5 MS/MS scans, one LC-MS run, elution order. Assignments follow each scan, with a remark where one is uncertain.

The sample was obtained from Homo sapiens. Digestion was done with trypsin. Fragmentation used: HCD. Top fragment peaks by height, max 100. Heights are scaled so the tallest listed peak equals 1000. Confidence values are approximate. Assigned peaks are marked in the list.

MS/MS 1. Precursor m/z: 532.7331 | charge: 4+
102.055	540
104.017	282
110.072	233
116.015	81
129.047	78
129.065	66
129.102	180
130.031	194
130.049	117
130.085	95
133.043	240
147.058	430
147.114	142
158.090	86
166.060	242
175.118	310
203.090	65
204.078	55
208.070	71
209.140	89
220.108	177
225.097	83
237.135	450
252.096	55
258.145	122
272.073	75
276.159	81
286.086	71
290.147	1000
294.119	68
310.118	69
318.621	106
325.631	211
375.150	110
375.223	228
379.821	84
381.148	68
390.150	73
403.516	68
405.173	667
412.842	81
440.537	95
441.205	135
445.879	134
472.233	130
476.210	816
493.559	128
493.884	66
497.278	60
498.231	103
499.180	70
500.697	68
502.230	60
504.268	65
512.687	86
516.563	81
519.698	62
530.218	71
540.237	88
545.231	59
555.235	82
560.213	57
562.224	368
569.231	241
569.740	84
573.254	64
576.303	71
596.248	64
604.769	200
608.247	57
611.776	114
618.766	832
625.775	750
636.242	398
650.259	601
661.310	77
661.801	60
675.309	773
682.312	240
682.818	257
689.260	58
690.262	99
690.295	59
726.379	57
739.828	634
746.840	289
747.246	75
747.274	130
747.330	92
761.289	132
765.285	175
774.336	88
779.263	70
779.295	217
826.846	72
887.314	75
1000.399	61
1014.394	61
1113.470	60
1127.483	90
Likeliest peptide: none found

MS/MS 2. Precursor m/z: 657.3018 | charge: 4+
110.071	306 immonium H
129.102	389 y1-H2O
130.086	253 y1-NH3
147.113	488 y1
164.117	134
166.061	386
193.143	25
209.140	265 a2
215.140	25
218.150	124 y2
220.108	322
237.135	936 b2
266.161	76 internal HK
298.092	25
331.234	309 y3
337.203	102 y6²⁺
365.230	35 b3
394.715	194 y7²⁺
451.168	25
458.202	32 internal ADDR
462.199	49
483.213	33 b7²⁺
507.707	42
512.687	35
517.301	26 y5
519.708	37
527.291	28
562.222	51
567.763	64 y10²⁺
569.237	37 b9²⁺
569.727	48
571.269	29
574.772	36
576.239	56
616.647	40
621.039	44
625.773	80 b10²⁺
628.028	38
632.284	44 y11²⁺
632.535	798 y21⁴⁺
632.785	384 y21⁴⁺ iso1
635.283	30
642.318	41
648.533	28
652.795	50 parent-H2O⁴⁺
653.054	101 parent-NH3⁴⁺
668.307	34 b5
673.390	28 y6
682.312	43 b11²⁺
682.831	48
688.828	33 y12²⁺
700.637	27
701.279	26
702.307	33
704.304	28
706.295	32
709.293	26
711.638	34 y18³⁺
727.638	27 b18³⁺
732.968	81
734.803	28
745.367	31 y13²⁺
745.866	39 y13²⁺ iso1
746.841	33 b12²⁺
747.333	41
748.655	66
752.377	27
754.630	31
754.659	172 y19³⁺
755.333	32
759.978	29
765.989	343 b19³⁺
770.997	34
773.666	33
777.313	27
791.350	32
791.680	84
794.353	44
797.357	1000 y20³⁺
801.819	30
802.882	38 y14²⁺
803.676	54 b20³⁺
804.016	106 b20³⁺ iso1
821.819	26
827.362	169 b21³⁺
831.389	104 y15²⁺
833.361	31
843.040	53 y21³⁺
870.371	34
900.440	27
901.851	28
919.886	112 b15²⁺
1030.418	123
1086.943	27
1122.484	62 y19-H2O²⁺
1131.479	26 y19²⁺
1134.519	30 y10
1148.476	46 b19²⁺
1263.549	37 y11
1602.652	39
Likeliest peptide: VHKEC(pam)C(cam)HGDLLEC(cam)ADDRADLAK
How sure: 85%
Other contenders: another sequence or form, 15%
Modifications: propionamide on C5, carbamidomethylation on C6 and carbamidomethylation on C13
Calculated mass: 2625.1734 Da
Protein match: Albumin (ALB, P02769)
Organism: Bos taurus
Order not shown by the fragments: C6-H7, C13-D15

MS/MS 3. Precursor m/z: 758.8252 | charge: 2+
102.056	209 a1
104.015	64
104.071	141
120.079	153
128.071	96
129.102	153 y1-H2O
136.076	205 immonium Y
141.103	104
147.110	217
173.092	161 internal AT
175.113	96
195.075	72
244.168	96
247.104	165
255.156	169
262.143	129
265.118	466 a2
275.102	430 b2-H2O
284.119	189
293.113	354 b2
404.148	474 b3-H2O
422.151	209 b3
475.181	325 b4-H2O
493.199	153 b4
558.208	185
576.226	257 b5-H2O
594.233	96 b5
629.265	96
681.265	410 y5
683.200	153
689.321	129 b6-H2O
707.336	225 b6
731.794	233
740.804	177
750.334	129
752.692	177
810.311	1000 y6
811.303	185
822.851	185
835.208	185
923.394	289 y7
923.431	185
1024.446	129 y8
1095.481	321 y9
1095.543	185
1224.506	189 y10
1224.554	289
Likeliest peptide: EYEATLEE(me)C(cam)C(cam)AK
How sure: 85%
Other contenders: another sequence or form, 15%
Modifications: methylation on E8, carbamidomethylation on C9 and carbamidomethylation on C10
Calculated mass: 1515.6221 Da
Protein match: Albumin (ALB, P02769)
Organism: Bos taurus
Order not shown by the fragments: E1-Y2, E8-K12

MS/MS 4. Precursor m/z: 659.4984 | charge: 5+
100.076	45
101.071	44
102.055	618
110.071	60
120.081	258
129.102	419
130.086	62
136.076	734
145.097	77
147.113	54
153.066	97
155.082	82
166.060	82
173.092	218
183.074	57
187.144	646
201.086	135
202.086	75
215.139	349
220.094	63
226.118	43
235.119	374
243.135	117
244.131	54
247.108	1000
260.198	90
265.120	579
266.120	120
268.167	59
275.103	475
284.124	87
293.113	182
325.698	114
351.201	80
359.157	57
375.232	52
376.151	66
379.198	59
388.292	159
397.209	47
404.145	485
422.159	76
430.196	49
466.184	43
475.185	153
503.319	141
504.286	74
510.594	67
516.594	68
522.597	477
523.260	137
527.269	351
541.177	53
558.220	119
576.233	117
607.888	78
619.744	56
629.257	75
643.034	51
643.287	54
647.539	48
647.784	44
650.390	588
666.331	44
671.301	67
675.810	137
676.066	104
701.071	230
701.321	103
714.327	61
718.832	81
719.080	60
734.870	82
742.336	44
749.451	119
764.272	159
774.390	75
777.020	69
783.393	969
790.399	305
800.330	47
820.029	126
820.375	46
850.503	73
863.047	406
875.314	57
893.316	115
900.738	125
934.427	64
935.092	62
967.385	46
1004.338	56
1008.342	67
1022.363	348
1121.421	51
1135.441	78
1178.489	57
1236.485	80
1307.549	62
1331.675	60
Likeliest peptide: no reliable match

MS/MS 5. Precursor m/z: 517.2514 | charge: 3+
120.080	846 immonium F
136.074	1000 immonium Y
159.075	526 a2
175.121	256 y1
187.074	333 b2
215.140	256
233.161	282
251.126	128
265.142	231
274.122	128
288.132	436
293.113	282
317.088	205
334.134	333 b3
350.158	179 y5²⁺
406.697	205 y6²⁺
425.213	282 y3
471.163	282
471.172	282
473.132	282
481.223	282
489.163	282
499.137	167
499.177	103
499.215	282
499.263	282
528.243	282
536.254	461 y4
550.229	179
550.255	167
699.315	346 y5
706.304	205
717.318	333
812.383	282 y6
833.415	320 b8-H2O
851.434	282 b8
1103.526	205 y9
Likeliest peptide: DAFLGSFLYE(-h2o)YSR
How sure: 85%
Other contenders: another sequence or form, 15%
Modifications: dehydration on E10
Calculated mass: 1548.7249 Da
Protein match: Albumin (ALB, P02769)
Organism: Bos taurus
Order not shown by the fragments: D1-A2, G5-F7, Y11-S12